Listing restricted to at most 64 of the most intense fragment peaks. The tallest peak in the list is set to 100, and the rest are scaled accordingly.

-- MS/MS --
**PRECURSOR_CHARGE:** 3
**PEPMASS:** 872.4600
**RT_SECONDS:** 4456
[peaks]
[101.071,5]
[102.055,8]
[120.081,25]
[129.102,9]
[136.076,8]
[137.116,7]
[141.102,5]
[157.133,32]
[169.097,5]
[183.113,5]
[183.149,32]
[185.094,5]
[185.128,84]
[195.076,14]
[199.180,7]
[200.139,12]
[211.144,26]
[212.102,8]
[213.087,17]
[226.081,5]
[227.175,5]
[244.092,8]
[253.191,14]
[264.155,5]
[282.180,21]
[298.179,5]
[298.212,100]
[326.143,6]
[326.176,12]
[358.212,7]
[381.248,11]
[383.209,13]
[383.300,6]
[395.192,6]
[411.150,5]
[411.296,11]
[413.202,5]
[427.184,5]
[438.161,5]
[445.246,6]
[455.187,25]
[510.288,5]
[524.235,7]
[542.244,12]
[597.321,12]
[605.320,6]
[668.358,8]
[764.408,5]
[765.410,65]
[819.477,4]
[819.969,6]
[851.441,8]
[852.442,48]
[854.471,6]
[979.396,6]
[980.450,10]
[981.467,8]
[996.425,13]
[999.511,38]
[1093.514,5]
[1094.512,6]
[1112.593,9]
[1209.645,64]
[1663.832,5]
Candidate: AILLPDLSEPNNEPLFSPASEVPR(+10)
How sure: 0.99
Calculated monoisotopic mass: 2614.3518 Da
From protein: Protein ELYS (AHCTF1, Q8WYP5)
Location: 2104-2127
Species: Homo sapiens
Order taken from the database: A1-I2, P5-E9, P10-E13, P23-R24
Assigned peaks: 102.06: imm. E, 120.08: imm. F, 141.10: internal PA-CO, 157.13: a(2), 169.10: internal PA, 183.15: internal LP-CO, 185.13: b(2), 199.18: internal IL-CO, 211.14: internal LP, 212.10: internal PN, 213.09: internal PD, 226.08: internal NE-H2O, 227.18: internal IL, 244.09: internal NE, 282.18: y(2), 298.21: b(3), 326.14: internal PNN, 358.21: internal PLF, 381.25: y(3), 383.21: y(7)++, 383.30: a(4), 411.30: b(4), 413.20: internal PDLS, 445.25: internal PLFS, 455.19: internal EPNN, 510.29: y(4), 542.24: internal PDLSE, 597.32: y(5), 668.36: y(6), 765.41: y(7), 852.44: y(8), 999.51: y(9), 1094.51: y(20)-NH3++, 1112.59: y(10), 1209.65: y(11), 1663.83: y(15)

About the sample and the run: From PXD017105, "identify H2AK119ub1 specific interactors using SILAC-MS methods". The sample was sourced from Homo sapiens. Experimental condition: strain: HEK293T; material: nuclear extract pull-down; extract: mononucleosome pull-down, in-gel digest; bait: H2AK119ub1 mononucleosome and unmodified H2A mononucleosome mixed. The proteins had been digested by trypsin. The fragmentation method was HCD, and the measurements were made on Q Exactive.